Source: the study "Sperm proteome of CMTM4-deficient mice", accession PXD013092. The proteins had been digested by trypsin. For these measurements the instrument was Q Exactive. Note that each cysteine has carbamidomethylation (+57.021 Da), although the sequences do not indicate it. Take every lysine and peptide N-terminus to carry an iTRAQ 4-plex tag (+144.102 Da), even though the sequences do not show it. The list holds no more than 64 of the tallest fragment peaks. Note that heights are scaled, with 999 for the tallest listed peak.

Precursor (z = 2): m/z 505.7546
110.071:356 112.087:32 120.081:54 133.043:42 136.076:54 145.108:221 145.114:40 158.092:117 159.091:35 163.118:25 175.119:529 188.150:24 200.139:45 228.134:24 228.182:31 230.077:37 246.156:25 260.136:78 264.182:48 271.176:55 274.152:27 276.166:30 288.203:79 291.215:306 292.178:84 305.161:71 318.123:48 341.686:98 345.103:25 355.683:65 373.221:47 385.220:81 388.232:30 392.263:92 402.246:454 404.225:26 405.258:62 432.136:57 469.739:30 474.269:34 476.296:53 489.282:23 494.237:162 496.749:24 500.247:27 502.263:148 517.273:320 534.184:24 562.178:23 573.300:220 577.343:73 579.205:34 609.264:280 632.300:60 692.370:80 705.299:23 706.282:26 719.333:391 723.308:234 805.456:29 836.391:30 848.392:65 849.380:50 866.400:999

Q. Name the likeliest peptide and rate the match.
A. {"FSN[Deamidated]DNIR": 0.99}

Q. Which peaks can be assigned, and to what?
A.
| m/z | ion |
|---|---|
| 112.087 | imm. R-17 |
| 120.081 | imm. F |
| 145.108 | tag ion |
| 158.092 | y1-17 |
| 175.119 | y1 |
| 200.139 | internal NI-28 |
| 228.134 | internal NI |
| 230.077 | internal DN |
| 264.182 | a1 |
| 271.176 | y2-17 |
| 288.203 | y2 |
| 292.178 | b1 |
| 345.103 | internal N[Deamidated]DN |
| 385.220 | y3-17 |
| 402.246 | y3 |
| 432.136 | internal SN[Deamidated]DN |
| 494.237 | b3 |
| 496.749 | precursor-18^2+ |
| 500.247 | y4-17 |
| 517.273 | y4 |
| 609.264 | b4 |
| 632.300 | y5 |
| 705.299 | b5-18 |
| 706.282 | b5-17 |
| 719.333 | y6 |
| 723.308 | b5 |
| 836.391 | b6 |

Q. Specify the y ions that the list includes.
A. y1, y2, y3, y4, y5 and y6.

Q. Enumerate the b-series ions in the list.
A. b1, b3, b4, b5 and b6.